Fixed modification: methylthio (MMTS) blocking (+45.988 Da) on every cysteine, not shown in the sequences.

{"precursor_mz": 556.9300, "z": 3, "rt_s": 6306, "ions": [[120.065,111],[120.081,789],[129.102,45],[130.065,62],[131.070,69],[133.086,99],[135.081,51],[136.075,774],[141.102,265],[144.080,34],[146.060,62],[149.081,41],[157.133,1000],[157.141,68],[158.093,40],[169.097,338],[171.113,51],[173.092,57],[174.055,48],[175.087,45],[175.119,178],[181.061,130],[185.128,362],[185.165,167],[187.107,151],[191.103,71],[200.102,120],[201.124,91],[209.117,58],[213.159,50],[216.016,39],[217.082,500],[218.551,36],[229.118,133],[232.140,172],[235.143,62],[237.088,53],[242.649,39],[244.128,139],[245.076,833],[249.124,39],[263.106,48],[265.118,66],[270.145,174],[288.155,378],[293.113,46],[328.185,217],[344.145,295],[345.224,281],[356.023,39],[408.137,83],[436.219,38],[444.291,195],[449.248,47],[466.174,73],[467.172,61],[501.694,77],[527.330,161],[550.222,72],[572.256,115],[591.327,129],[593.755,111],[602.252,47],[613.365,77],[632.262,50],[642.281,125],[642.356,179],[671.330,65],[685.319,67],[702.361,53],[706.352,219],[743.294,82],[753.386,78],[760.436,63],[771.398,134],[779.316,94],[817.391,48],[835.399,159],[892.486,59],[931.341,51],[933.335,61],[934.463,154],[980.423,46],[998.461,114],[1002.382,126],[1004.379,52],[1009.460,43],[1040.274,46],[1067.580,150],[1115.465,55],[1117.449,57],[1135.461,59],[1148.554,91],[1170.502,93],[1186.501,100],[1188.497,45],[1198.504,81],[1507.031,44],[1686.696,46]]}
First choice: DEVLDVYEDM[Oxidation]VLGR (0.99)
Formula: C71H113N17O27S; Monoisotopic mass: 1667.7713 Da; Backbone bonds with an ion: 11 of 13; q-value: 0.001; Organism: Marchantia polymorpha; Neutral mass: 1667.768 Da
Matched peaks: 175.119 y1, 232.140 y2, 345.224 y3, 444.291 y4, 591.327 y5, 706.352 y6, 835.399 y7, 998.461 y8, 245.076 b2, 344.145 b3, 572.256 b5, 671.330 b6, 158.093 y1-NH3, 527.330 y5-CH4SO, 642.356 y6-CH4SO, 771.398 y7-CH4SO, 817.391 y7-H2O, 934.463 y8-CH4SO, 1148.554 y10-CH4SO, 217.082 a2, 328.185 internal VLD, 408.137 internal YED, 136.075 Imm-Y

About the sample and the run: The sample comes from Marchantia polymorpha. Digestion was done with trypsin. Run on Orbitrap Exploris 480, fragmented with HCD.